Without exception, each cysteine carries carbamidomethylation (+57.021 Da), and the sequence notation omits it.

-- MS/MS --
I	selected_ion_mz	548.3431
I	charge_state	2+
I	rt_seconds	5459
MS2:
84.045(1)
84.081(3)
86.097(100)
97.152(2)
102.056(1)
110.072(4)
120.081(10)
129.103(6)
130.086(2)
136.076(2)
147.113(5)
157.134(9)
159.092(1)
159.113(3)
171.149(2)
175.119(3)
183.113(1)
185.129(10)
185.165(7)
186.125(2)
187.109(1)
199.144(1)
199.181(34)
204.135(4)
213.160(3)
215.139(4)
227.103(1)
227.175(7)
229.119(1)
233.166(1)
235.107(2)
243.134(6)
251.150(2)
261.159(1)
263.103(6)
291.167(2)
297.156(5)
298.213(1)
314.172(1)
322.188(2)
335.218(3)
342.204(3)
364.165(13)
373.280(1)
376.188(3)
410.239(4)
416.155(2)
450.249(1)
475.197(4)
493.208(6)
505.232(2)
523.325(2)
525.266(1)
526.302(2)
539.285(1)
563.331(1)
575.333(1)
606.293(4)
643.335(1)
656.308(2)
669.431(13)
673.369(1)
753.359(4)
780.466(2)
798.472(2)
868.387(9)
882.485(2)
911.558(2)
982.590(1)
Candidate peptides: {"IAIEPAQLLK": "99%"}
Mods: none; Calculated mass: 1094.6699 Da; Cleavages seen: 6 of 9; Protein's organism: Mus musculus; Neutral mass: 1094.672 Da; Residues the ladder does not order: P5-Q7
Fragment assignments:
m/z 84.05: imm. E-H2O
m/z 84.08: imm. K-NH3
m/z 86.10: imm. L/I
m/z 102.06: imm. E
m/z 129.10: y1-H2O
m/z 130.09: y1-NH3
m/z 147.11: y1
m/z 157.13: a2
m/z 185.13: b2
m/z 199.18: internal LL-CO
m/z 215.14: internal IE-CO
m/z 227.10: internal EP
m/z 227.18: internal LL
m/z 243.13: internal IE
m/z 297.16: internal PAQ
m/z 298.21: b3
m/z 314.17: internal AIE
m/z 335.22: y6^2+
m/z 373.28: y3
m/z 410.24: internal PAQL
m/z 523.33: internal PAQLL
m/z 669.43: y6
m/z 780.47: y7-H2O
m/z 798.47: y7
m/z 911.56: y8
m/z 982.59: y9

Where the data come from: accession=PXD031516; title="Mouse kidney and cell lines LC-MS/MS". The sample derives from Mus musculus. Conditions of this sample: genotype: wild type. Protein digestion was performed with trypsin. Fragmentation | HCD.